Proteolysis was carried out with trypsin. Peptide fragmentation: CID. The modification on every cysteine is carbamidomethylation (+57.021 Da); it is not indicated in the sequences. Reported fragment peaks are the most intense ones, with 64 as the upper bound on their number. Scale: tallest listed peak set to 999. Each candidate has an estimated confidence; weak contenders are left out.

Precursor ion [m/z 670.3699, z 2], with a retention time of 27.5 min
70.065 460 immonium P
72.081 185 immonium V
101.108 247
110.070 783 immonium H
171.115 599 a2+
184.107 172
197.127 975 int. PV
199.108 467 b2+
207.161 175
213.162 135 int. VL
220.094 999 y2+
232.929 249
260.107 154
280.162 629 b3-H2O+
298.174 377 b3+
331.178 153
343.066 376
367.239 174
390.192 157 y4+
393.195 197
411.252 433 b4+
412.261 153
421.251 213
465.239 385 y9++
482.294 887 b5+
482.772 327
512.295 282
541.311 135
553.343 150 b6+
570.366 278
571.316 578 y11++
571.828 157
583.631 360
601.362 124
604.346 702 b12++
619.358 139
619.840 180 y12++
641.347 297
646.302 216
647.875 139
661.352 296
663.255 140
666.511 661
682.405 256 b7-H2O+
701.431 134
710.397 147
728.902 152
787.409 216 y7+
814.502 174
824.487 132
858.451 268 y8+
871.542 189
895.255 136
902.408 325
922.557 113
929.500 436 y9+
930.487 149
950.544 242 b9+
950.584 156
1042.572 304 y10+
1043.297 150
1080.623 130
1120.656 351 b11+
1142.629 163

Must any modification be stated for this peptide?
No, none to report.

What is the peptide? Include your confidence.
TPVLAAFLHGISN, 99%

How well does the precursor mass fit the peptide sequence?
Expected m/z 670.3721; deviation -3.2 ppm.

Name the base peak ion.
You are looking at y2+ at m/z 220.094, which corresponds to the last 2 residues (SN), charge 1+.